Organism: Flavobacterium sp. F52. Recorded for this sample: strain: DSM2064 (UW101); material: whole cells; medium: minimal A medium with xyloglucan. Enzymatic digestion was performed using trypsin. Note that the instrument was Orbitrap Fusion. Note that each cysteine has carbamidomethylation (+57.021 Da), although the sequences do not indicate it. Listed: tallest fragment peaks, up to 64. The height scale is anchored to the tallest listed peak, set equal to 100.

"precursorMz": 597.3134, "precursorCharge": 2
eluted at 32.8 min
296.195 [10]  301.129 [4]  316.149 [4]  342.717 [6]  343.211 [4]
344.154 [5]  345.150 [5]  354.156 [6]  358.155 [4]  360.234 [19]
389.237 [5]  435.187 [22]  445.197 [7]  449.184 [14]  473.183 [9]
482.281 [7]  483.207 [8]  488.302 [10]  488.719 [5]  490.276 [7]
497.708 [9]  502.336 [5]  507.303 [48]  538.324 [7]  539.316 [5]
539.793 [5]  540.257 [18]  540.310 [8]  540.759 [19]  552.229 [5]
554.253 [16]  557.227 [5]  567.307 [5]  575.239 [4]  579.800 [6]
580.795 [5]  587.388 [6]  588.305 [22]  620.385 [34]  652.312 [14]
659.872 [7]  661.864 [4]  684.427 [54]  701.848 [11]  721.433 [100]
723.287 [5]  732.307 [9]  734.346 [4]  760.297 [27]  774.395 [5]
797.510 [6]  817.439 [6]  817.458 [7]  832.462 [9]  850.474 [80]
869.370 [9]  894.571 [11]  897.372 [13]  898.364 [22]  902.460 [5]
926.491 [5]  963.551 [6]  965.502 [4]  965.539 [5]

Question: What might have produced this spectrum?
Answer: DDLETIFGKR
Probability: 0.99

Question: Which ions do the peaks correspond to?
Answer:
| m/z | ion |
|---|---|
| 360.234 | y3 |
| 507.303 | y4 |
| 620.385 | y5 |
| 721.433 | y6 |
| 850.474 | y7 |
| 963.551 | y8 |
| 482.281 | y8++ |
| 539.793 | y9++ |
| 473.183 | b4 |
| 343.211 | y3-NH3 |
| 490.276 | y4-NH3 |
| 832.462 | y7-H2O |
| 316.149 | a3 |
| 588.305 | prec-H2O++ |